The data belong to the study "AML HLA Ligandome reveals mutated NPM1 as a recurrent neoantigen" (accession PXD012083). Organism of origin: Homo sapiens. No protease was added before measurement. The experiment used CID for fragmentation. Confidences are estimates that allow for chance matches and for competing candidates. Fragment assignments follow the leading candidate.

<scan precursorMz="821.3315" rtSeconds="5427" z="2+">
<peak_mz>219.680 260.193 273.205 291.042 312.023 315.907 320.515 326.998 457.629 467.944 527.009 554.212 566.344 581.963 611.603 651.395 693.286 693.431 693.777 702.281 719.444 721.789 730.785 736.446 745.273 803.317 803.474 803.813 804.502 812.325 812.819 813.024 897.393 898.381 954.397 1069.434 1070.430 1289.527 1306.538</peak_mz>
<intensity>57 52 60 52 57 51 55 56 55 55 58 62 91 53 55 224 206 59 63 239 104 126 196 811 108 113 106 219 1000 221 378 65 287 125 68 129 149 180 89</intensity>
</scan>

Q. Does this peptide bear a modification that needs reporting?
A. No modifications to list.

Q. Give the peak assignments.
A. 745.273 y7; 1306.538 y13; 693.286 b7; 897.393 b9 +GF; 954.397 b10 +G; 1069.434 b11 +D; 1289.527 b13 +GY; 702.281 b14²⁺ +N; 730.785 b15²⁺ +G; 693.777 b14-NH3²⁺; 721.789 b15-H2O²⁺; 812.325 prec-H2O²⁺; 812.819 prec-NH3²⁺; 1070.430 b11 isotope

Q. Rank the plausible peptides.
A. DGYGSGRGFGDGYNGY
P(correct): 99%
Runners-up: nothing close